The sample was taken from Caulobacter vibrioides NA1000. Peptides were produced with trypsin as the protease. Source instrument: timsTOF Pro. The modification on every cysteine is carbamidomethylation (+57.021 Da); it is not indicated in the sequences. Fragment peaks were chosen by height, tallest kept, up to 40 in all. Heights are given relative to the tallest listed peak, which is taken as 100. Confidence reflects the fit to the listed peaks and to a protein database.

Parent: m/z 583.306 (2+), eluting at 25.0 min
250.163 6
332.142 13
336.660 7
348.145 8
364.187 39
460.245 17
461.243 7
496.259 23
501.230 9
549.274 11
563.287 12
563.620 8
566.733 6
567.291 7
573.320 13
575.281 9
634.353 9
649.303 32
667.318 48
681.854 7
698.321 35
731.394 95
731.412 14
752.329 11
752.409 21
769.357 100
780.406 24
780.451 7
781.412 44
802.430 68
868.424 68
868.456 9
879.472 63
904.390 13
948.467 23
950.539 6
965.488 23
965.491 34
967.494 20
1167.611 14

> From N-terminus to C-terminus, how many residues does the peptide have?
11 residues in total.

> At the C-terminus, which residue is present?
Residue: glutamate (E).

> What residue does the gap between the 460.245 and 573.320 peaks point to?
With a residue mass of 113.084, leucine or isoleucine (L/I) matches the gap of 113.075.

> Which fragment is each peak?
y3 at 332.14, b3 at 364.19, y4 at 460.25, y5 at 573.32, b6-H2O at 575.28, y7 at 731.39, y8 at 802.43, y9-NH3 at 948.47, y9 at 965.49

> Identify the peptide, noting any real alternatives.
SLYAGTIKPSE - 0.99

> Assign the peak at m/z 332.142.
What appears at m/z 332.142 is y3, namely the last 3 residues (PSE), charge 1+.

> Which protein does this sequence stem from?
1-(5-phosphoribosyl)-5-[(5-phosphoribosylamino)methylideneamino] imidazole-4-carboxamide isomerase (hisA, Q9A230), residues 224 to 234.